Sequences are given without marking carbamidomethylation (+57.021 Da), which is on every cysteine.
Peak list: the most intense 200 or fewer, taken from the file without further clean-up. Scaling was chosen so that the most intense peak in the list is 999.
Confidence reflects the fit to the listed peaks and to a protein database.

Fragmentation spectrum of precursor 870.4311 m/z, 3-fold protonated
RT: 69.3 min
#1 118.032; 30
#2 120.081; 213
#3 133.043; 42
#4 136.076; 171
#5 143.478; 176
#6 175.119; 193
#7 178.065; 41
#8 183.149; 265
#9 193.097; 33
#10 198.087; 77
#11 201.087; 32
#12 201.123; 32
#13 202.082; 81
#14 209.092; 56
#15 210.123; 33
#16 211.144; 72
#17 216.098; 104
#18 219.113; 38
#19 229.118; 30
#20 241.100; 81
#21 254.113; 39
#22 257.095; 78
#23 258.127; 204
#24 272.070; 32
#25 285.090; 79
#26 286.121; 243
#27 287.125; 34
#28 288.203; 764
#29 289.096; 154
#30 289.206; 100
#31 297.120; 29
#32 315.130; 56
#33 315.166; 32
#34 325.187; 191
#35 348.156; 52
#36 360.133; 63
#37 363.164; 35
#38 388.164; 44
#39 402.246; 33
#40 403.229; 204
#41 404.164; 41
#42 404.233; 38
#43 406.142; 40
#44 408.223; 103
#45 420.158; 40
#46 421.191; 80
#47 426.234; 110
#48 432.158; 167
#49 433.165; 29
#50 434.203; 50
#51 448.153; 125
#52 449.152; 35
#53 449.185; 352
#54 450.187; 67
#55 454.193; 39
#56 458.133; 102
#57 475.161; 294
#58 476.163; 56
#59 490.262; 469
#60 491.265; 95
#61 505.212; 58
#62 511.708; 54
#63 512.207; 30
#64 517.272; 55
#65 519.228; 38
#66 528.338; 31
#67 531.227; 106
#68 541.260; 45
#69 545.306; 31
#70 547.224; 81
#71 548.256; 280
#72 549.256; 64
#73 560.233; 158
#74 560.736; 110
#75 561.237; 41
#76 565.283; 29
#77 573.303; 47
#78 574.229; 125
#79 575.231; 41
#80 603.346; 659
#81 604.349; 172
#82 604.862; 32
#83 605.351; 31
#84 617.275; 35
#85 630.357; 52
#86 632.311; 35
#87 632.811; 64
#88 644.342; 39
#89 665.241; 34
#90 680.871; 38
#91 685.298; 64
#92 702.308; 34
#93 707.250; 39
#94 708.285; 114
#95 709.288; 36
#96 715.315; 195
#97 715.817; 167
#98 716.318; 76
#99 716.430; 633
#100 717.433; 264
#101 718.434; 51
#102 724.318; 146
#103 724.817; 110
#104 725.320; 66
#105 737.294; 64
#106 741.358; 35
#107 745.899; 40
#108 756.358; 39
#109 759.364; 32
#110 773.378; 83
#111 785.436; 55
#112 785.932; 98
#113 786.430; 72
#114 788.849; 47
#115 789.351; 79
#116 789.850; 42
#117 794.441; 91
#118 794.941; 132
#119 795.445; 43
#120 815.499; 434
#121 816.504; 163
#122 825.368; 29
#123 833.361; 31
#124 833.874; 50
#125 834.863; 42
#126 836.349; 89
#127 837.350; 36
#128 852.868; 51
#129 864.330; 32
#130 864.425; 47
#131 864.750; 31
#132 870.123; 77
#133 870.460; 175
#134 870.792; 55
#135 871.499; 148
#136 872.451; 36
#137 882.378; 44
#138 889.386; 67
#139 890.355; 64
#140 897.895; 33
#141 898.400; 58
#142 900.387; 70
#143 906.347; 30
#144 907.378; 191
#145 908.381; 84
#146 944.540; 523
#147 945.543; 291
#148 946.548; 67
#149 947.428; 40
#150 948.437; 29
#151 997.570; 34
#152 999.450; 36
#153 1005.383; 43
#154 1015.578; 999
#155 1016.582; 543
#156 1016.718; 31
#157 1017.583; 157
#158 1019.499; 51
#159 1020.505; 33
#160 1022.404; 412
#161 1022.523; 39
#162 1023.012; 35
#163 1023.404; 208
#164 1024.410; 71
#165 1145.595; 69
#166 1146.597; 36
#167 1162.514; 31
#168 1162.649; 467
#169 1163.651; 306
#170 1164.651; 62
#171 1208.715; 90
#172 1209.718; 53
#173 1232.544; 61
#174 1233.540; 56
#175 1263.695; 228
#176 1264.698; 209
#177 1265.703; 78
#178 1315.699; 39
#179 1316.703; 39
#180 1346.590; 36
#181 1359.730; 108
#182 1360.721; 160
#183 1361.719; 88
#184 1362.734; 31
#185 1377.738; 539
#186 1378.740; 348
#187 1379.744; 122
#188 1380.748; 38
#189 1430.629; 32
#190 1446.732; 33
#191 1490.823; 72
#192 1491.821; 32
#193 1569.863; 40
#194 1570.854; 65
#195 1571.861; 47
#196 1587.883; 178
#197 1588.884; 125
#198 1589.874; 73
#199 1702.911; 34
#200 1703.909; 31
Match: (+26.02)-QMYVCQADPINTFAEVLISDLR (confidence 0.85)
Modified residues: an acetaldehyde adduct on the N-terminus | Theoretical neutral mass: 2608.2665 Da | Precursor error: +1.9 ppm | Matched intensity: 74% | Bonds covered: 20 of 21 | Protein: Condensin complex subunit capg-1 (capg-1, G5EFJ4) | Neutral mass: 2608.271 Da | Order taken from the database: Q1-M2
Fragment matches:
120.081: immonium F
133.043: immonium C(cam)
136.076: immonium Y
175.119: y(1)
183.149: internal-PI-CO
198.087: internal-NT-H2O
201.087: internal-AE
201.123: internal-IS
211.144: internal-PI
216.098: internal-NT
219.113: internal-FA
229.118: internal-EV
258.127: a(2)
286.121: b(2)
287.125: b(2) iso1
288.203: y(2)
289.096: internal-CQ
289.206: y(2) iso1
315.130: internal-QAD
325.187: internal-PIN
348.156: internal-FAE
360.133: internal-CQA
363.164: internal-NTF
388.164: internal-VCQ
403.229: y(3)
404.233: y(3) iso1
421.191: a(3)
426.234: internal-PINT
432.158: b(3)-NH3
433.165: b(3)-NH3 iso1
434.203: internal-NTFA
449.185: b(3)
450.187: b(3) iso1
475.161: internal-CQAD
476.163: internal-CQAD iso1
490.262: y(4)
491.265: y(4) iso1
531.227: b(4)-NH3
548.256: b(4)
549.256: b(4) iso1
573.303: internal-PINTF
603.346: y(5)
604.349: y(5) iso1
605.351: y(5) iso2
644.342: internal-PINTFA
708.285: b(5)
709.288: b(5) iso1
716.430: y(6)
717.433: y(6) iso1
718.434: y(6) iso2
785.436: y(14)-H2O++
785.932: y(14)-NH3++
786.430: y(14)-NH3++ iso1
794.441: y(14)++
794.941: y(14)++ iso1
795.445: y(14)++ iso2
815.499: y(7)
816.504: y(7) iso1
836.349: b(6)
837.350: b(6) iso1
864.425: parent-H2O+++
890.355: b(7)-NH3
907.378: b(7)
908.381: b(7) iso1
944.540: y(8)
945.543: y(8) iso1
946.548: y(8) iso2
997.570: y(9)-H2O
1005.383: b(8)-NH3
1015.578: y(9)
1016.582: y(9) iso1
1017.583: y(9) iso2
1022.404: b(8)
1023.012: y(18)-NH3++
1023.404: b(8) iso1
1024.410: b(8) iso2
1162.649: y(10)
1163.651: y(10) iso1
1164.651: y(10) iso2
1232.544: b(10)
1233.540: b(10) iso1
1263.695: y(11)
1264.698: y(11) iso1
1265.703: y(11) iso2
1346.590: b(11)
1359.730: y(12)-H2O
1360.721: y(12)-NH3
1361.719: y(12)-NH3 iso1
1377.738: y(12)
1378.740: y(12) iso1
1379.744: y(12) iso2
1380.748: y(12) iso3
1490.823: y(13)
1491.821: y(13) iso1
1569.863: y(14)-H2O
1570.854: y(14)-NH3
1571.861: y(14)-NH3 iso1
1587.883: y(14)
1588.884: y(14) iso1
1702.911: y(15)
1703.909: y(15) iso1

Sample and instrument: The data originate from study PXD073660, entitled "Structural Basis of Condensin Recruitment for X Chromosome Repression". The sample comes from Caenorhabditis elegans. Sample details: treatment: BS3 cross-linking; dose: 0.5 mM BS3; extract: in-gel trypsin digest of cross-linked bands. Protein cleavage by trypsin. Data were collected on Orbitrap Ascend.